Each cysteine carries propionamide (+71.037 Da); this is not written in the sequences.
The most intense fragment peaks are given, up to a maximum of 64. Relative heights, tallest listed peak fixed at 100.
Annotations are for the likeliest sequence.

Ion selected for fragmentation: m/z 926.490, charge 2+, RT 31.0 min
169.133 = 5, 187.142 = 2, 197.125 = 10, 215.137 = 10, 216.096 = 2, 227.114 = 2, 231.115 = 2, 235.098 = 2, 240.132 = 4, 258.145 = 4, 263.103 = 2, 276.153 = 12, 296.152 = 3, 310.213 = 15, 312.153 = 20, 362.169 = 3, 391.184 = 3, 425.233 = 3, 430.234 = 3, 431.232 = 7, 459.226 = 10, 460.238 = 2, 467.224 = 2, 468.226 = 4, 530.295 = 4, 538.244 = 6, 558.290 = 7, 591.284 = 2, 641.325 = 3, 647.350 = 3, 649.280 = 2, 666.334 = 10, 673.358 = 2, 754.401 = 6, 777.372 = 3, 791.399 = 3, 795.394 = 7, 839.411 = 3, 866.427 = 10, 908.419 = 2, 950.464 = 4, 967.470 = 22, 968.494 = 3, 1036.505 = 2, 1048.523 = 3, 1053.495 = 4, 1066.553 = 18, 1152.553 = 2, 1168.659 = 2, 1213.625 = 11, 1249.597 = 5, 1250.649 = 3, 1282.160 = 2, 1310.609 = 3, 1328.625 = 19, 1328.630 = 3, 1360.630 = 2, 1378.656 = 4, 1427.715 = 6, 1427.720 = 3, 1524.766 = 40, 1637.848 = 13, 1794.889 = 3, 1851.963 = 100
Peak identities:
187.142 a2
197.125 b2-H2O
215.137 b2
258.145 y2-H2O
263.103 int(DF)
276.153 y2
310.213 b3-H2O
391.184 y3
430.234 int(TAEK)
459.226 int(PVDF)
538.244 y4
558.290 int(PVDFV)
666.334 y5
777.372 y6-H2O
795.394 y6
866.427 y7
950.464 y8-NH3
967.470 y8
1048.523 y9-H2O
1066.553 y9
1213.625 y10
1310.609 y11-H2O
1328.630 y11
1427.715 y12
1524.766 y13
1637.848 y14
Shortlist:
1. ITLPVDFVTAEKFDEK [99%]
Modifications: none
Elemental formula: C86H134N18O27
Calculated monoisotopic mass: 1850.9666 Da
Protein's organism: Dicentrarchus labrax
Neutral mass: 1850.965 Da
Order not fixed by the main ion series: I1-T2, E15-K16

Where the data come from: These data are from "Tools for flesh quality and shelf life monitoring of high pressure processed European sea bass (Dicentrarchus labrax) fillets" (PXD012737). The analysed material came from Dicentrarchus labrax. Conditions of this sample: run type: pooled QC. Digestion: trypsin. Measured on TripleTOF 5600.